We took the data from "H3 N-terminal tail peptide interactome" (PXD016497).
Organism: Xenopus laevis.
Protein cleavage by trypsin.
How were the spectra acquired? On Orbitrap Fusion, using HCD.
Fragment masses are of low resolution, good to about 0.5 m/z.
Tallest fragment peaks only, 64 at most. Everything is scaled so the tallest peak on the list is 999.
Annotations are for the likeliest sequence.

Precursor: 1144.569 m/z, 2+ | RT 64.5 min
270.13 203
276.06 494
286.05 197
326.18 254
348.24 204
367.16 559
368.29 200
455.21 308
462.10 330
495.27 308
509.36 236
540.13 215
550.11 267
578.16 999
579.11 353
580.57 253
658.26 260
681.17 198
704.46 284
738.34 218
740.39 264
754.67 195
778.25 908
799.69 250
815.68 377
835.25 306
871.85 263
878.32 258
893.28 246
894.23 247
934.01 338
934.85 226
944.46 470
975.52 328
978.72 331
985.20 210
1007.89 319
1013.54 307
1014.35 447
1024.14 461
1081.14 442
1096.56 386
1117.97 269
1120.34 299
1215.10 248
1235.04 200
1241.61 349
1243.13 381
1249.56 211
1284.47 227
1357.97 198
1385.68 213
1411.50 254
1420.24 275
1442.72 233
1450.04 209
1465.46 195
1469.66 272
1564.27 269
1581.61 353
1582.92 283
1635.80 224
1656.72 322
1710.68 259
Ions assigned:
  276.06 b3
  367.16 y3
  368.29 y3 iso1
  578.16 y5
  579.11 y5 iso1
  778.25 y7
  1014.35 y9
  1241.61 y11
  1411.50 b13
  1581.61 b15
  1656.72 y15
  1710.68 b16
Peptide matches:
- GAFIDQSQSLNIHVAEPNYGK: 99%
Modified residues: none | Formula: C101H154N28O33 | Share of listed intensity explained: 28% | Cleavages seen: 9 of 20 | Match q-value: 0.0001 | Neutral mass: 2287.123 Da | Stretches of unproven order: G1-F3, I4-Q6, S7-L10, N11-I12, P17-N18, Y19-K21